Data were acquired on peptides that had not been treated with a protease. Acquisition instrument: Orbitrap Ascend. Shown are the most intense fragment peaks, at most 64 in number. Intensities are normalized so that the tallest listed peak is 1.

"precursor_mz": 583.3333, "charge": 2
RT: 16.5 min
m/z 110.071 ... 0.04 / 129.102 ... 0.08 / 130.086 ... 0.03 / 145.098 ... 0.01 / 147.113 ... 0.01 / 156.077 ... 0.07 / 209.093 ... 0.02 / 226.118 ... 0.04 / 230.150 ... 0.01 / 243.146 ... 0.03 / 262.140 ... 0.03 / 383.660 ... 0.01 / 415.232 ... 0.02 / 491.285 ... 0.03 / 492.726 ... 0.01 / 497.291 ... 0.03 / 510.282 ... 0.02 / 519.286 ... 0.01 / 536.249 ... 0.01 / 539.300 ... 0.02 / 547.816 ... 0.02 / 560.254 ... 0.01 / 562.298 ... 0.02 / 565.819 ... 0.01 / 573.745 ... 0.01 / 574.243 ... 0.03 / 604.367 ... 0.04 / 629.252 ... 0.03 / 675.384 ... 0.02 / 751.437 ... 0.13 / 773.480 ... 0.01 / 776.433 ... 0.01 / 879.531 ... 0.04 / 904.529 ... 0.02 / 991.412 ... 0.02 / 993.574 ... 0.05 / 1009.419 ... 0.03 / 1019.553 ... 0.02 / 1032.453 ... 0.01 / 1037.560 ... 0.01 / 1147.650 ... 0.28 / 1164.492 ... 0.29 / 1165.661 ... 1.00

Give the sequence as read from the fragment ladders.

The precursor, m/z 583.3333 with charge state 2+, has neutral mass 1164.652 Da.

Start at 19.018 (water plus a proton) and follow the y series from the C-terminus:
y1 147.113: +128.095 = K
y2 262.140: +115.027 = D
y4 491.285: +229.145 = possibly K + T
y5 604.367: +113.082 = L/I
y6 751.437: +147.070 = F
y7 879.531: +128.094 = K
y8 993.574: +114.043 = N
Gap from the last y ion to MH+: 172.09 = possibly A + T

Series: b; read from: N-terminus; start: a proton (1.007):
b? 415.232: +414.225 = a gap, left open
b? 562.298: +147.066 = F
b? 675.384: +113.086 = L/I
b? 776.433: +101.049 = T
b? 904.529: +128.096 = K
b? 1019.553: +115.024 = D
Gap between the last b ion and the whole peptide (MH+, less water): 128.10 = K

Combined: <172.09>NKFLTKDK. These steps give only the mass of each gap. L is written for L/I.

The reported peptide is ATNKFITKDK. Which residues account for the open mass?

172.09 Da is AT, whose residues add up to 172.085.
The whole peptide comes to 1164.650 Da, against 1164.652 measured.

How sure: high
Fragment assignments: 129.102 (y1-H2O), 130.086 (y1-NH3), 145.098 (a2), 147.113 (y1), 262.140 (y2), 415.232 (b4), 491.285 (y4), 497.291 (y8 2+), 510.282 (b9 2+), 539.300 (y9-NH3 2+), 547.816 (y9 2+), 562.298 (b5), 604.367 (y5), 675.384 (b6), 751.437 (y6), 776.433 (b7), 879.531 (y7), 904.529 (b8), 993.574 (y8), 1019.553 (b9), 1165.661 (parent)